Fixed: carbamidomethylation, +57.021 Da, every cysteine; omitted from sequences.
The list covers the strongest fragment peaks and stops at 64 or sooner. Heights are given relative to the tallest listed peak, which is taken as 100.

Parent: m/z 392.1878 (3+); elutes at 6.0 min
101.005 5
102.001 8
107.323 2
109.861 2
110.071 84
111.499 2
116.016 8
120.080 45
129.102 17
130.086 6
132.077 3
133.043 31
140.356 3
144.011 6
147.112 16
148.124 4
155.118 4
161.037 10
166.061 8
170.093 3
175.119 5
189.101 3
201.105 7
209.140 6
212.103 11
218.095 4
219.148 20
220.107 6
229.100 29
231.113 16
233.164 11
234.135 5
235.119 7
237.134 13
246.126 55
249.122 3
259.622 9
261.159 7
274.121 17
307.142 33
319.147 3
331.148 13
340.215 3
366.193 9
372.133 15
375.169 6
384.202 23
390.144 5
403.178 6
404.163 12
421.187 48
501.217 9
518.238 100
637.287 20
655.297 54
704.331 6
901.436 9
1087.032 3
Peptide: CLFVHPNCK, very strong, 99%
Modifications: only the fixed ones
Chemical formula: C51H79N15O13S2
Calculated mass: 1173.5423 Da
Precursor mass error: -0.6 ppm
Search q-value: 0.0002
Neutral mass: 1173.542 Da
Annotation:
101.005 5 ?
102.001 8 ?
107.323 2 ?
109.861 2 ?
110.071 84 imm H
111.499 2 ?
116.016 8 ?
120.080 45 imm F
129.102 17 y1-H2O
130.086 6 y1-NH3
132.077 3 ?
133.043 31 a1
140.356 3 ?
144.011 6 ?
147.112 16 y1
148.124 4 ?
155.118 4 ?
161.037 10 ?
166.061 8 ?
170.093 3 ?
175.119 5 ?
189.101 3 ?
201.105 7 ?
209.140 6 internal VH-CO
212.103 11 internal PN
218.095 4 ?
219.148 20 ?
220.107 6 ?
229.100 29 ?
231.113 16 ?
233.164 11 internal LF-CO
234.135 5 ?
235.119 7 internal HP
237.134 13 internal VH
246.126 55 a2
249.122 3 ?
259.622 9 y4^2+
261.159 7 internal LF
274.121 17 b2
307.142 33 y2
319.147 3 ?
331.148 13 ?
340.215 3 ?
366.193 9 ?
372.133 15 internal PNC
375.169 6 ?
384.202 23 internal FVH
390.144 5 ?
403.178 6 b3-H2O
404.163 12 y3-NH3
421.187 48 b3
501.217 9 ?
518.238 100 y4
637.287 20 ?
655.297 54 y5
704.331 6 ?
901.436 9 y7
1087.032 3 ?

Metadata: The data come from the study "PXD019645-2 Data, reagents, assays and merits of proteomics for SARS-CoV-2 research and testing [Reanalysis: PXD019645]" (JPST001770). Protein digestion was performed with trypsin. Mass spectrometer: Orbitrap Fusion Lumos.